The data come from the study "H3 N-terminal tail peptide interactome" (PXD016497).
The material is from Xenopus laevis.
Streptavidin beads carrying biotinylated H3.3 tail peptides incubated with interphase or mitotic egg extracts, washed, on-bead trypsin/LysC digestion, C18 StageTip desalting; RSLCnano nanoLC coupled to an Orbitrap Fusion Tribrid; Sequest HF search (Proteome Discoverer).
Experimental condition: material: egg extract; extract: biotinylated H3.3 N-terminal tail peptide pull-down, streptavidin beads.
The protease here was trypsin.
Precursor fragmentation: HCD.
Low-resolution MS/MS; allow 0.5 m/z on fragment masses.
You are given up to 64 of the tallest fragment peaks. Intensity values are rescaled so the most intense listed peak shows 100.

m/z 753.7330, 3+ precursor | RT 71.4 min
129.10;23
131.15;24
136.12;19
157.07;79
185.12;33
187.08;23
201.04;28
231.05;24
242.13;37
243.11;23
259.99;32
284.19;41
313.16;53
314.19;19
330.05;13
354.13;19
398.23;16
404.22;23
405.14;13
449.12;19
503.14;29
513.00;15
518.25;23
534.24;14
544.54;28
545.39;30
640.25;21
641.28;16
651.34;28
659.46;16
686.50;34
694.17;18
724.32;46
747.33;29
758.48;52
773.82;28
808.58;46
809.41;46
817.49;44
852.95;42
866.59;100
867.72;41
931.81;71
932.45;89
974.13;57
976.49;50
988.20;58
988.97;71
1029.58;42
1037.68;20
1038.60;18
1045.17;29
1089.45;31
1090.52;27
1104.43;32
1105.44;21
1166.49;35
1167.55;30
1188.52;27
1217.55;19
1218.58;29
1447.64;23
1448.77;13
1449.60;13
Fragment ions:
m/z 518.25: y4+
m/z 976.49: y8+
m/z 1104.43: y9+ +Q
m/z 1217.55: y10+ +L
m/z 1447.64: y12+ +TE
m/z 724.32: y12++
m/z 773.82: y13++ +V
m/z 817.49: y14++ +S
m/z 545.39: y14+++
m/z 852.95: y15++ +A
m/z 974.13: y17++ +LE
m/z 185.12: b2+ +AI
m/z 313.16: b3+ +Q
m/z 129.10: y1-H2O+
m/z 513.00: b10-H2O++
m/z 157.07: a2+
m/z 398.23: a4+
m/z 1105.44: y9+ isotope
m/z 1448.77: y12+ isotope
Candidate sequences: {"AIQLEASVTELQTELDQSRK": "very high"}
PTMs: none | Monoisotopic mass: 2258.1754 Da | Precursor neutral mass: 2258.177 Da | Order not shown by the fragments: A1-I2, L4-E5, T9-E10, T13-D16, Q17-K20